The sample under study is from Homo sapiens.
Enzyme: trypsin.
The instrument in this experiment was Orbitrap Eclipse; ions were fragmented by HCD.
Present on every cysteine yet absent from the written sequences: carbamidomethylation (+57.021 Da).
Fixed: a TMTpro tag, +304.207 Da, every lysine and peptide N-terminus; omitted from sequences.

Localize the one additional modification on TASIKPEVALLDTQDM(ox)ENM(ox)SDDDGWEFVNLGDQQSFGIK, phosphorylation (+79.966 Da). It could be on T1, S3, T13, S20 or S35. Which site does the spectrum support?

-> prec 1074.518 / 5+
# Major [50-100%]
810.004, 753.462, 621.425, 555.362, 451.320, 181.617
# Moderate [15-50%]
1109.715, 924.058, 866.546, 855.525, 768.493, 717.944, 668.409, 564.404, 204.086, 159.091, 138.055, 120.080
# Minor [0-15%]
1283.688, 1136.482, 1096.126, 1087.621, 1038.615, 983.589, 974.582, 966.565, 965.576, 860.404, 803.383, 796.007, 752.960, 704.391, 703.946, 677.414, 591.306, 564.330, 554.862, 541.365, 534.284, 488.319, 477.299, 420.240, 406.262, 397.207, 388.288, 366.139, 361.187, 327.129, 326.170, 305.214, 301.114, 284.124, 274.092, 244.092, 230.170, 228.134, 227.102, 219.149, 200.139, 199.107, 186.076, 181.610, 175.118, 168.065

Modification site S20, peptide TASIKPEVALLDTQDM(ox)ENM(ox)S(ph)DDDGWEFVNLGDQQSFGIK. On the basis of b13++ at 974.582, b14++ at 1038.615 and b15++ at 1096.126, the site that fits is S20, not T13. Judged by y5 at 855.525, y6 at 983.589 and y9 at 1283.688, the fit is to S20 and not to S35. A modification at S20 accounts for b5++ at 555.362, b9++ at 753.462 and b10++ at 810.004, whereas one at S3 does not.

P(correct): 0.98
Peak annotations:
* 120.080 = immonium F
* 159.091 = immonium W
* 199.107 = int. PE-CO
* 200.139 = int. NL-CO
* 227.102 = int. PE
* 228.134 = int. NL
* 244.092 = int. QD
* 301.114 = int. GDQ
* 305.214 = whole tag
* 326.170 = int. PEV
* 361.187 = int. FVN
* 397.207 = int. PEVA
* 406.262 = b1
* 451.320 = y1
* 477.299 = b2
* 555.362 = b5++
* 564.330 = b3
* 564.404 = y2
* 621.425 = y3
* 668.409 = b7++
* 677.414 = b4
* 717.944 = b8++
* 753.462 = b9++
* 768.493 = y4
* 810.004 = b10++
* 855.525 = y5
* 866.546 = b11++
* 924.058 = b12++
* 965.576 = y6-H2O
* 966.565 = y6-NH3
* 974.582 = b13++
* 983.589 = y6
* 1038.615 = b14++
* 1087.621 = b15-NH3++
* 1096.126 = b15++
* 1109.715 = b5
* 1283.688 = y9